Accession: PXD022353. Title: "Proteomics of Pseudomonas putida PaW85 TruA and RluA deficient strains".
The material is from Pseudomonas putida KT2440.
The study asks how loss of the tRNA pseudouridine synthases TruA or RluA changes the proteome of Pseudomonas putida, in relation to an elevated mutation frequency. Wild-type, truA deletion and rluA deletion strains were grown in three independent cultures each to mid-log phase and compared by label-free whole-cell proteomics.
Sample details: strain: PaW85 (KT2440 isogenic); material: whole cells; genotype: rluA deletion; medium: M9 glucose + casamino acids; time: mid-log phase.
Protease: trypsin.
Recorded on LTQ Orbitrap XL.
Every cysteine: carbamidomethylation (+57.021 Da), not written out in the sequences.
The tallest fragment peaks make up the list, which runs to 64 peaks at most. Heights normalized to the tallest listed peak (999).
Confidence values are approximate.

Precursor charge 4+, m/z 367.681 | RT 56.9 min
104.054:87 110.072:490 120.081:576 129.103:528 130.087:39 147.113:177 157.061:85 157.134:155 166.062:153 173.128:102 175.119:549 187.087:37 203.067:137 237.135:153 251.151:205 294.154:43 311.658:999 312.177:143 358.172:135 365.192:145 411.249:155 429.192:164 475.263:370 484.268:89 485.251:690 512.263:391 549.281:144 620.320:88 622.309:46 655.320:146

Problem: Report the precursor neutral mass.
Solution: The m/z less the proton mass (1.00728), all multiplied by 4, is 1466.695 Da.

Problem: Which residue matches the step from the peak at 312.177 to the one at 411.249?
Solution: Peak-to-peak difference 99.072; matches valine (V), residue mass 99.068.

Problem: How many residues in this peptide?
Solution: 13 residues long.

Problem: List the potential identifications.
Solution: VHGAFVSDDEVHR (0.99)

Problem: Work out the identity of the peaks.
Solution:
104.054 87 unassigned
110.072 490 immonium H
120.081 576 immonium F
129.103 528 unassigned
130.087 39 unassigned
147.113 177 unassigned
157.061 85 unassigned
157.134 155 unassigned
166.062 153 unassigned
173.128 102 unassigned
175.119 549 y1
187.087 37 unassigned
203.067 137 internal-SD
237.135 153 b2
251.151 205 unassigned
294.154 43 b3
311.658 999 unassigned
312.177 143 y2
358.172 135 unassigned
365.192 145 b4
411.249 155 y3
429.192 164 y7 2+
475.263 370 unassigned
484.268 89 a5
485.251 690 unassigned
512.263 391 b5
549.281 144 unassigned
620.320 88 unassigned
622.309 46 unassigned
655.320 146 y5

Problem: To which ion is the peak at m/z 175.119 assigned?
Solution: The m/z 175.119 peak is y1, meaning the last residue (R), charge 1+.

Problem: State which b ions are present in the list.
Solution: b2, b3, b4 and b5.